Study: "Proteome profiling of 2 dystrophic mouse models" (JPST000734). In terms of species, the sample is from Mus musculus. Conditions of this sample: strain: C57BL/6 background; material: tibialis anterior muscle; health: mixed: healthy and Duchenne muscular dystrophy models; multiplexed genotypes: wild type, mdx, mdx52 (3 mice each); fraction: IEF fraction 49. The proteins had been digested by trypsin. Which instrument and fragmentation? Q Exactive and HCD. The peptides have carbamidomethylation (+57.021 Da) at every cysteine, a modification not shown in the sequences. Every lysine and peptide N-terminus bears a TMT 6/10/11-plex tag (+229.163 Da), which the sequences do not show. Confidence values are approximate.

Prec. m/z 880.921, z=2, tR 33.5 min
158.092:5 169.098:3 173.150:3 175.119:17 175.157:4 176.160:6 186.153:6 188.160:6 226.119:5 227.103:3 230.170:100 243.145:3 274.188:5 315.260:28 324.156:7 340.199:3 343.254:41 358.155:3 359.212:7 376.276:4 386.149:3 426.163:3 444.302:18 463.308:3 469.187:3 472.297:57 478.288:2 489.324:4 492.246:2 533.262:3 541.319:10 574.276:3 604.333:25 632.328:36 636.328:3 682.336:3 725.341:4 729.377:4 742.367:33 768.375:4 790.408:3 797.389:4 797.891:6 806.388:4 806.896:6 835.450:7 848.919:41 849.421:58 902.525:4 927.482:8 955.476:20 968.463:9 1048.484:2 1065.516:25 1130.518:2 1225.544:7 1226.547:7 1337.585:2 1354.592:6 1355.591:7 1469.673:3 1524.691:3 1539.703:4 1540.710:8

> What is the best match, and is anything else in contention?
LECPPEPAGCM[Oxidation]VR - almost certain, 99%

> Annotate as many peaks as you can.
158.092 [y1-17]; 175.119 [y1]; 226.119 [internal PAG]; 230.170 [intact tag]; 274.188 [y2]; 315.260 [a1]; 324.156 [internal PPE]; 343.254 [b1]; 386.149 [internal PAGC]; 444.302 [a2]; 472.297 [b2]; 492.246 [internal PPEPA]; 574.276 [y5-64]; 604.333 [a3]; 632.328 [b3]; 729.377 [b4]; 742.367 [y7-64]; 848.919 [parent-64(2+)]; 849.421 [parent-64(2+) 13C]; 927.482 [a6]; 955.476 [b6]; 968.463 [y9-64]; 1065.516 [y10-64]; 1225.544 [y11-64]; 1226.547 [y11-64 13C]; 1354.592 [y12-64]; 1355.591 [y12-64 13C]

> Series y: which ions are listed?
y1 and y2.

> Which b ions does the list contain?
b1, b2, b3, b4 and b6.

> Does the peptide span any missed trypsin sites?
Missed cleavages: none.

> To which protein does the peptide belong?
Myeloid-associated differentiation marker-like protein 2 (Myadml2, Q08AU7), residues 113 to 125.